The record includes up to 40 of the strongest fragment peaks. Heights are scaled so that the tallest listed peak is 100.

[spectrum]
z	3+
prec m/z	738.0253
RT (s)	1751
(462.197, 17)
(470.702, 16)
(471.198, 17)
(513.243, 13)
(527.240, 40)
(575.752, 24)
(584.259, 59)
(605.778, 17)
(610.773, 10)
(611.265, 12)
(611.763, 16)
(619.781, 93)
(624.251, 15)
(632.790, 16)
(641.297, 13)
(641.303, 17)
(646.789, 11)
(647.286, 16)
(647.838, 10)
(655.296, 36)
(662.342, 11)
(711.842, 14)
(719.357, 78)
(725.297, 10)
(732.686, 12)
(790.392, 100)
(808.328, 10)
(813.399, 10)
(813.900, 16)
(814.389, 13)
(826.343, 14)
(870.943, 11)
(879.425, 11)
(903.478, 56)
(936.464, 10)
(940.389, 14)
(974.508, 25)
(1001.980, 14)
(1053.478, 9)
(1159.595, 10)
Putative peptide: HHN[Deamidated]AYTTNLNAAIAGTDLEGK, probability 90%
Modified residues: deamidation on N3 | Formula: C94H146N28O34 | Calculated mass: 2211.0556 Da | Explained intensity: 76% | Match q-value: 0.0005 | Measured neutral mass: 2211.054 Da | Residues the ladder does not order: H1-Y5, T16-K21
Marked peaks: 470.702 [b8 2+], 527.240 [b9 2+], 575.752 [b10-NH3 2+], 584.259 [b10 2+], 610.773 [b11-H2O 2+], 611.265 [b11-NH3 2+], 611.763 [b11-NH3 2+ isotope], 619.781 [b11 2+], 624.251 [b5], 646.789 [b12-NH3 2+], 647.286 [b12-NH3 2+ isotope], 655.296 [b12 2+], 662.342 [y6], 711.842 [b13 2+], 719.357 [y7], 725.297 [b6], 790.392 [y8], 808.328 [b7-H2O], 826.343 [b7], 903.478 [y9], 940.389 [b8], 974.508 [y10], 1053.478 [b9], 1159.595 [y12]

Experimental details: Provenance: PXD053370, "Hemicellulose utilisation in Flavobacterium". organism=Flavobacterium sp. F52. The sample: strain: DSM2064 (UW101); material: whole cells; medium: minimal A medium with xyloglucan. Digested with trypsin. Note that the instrument was Orbitrap Fusion.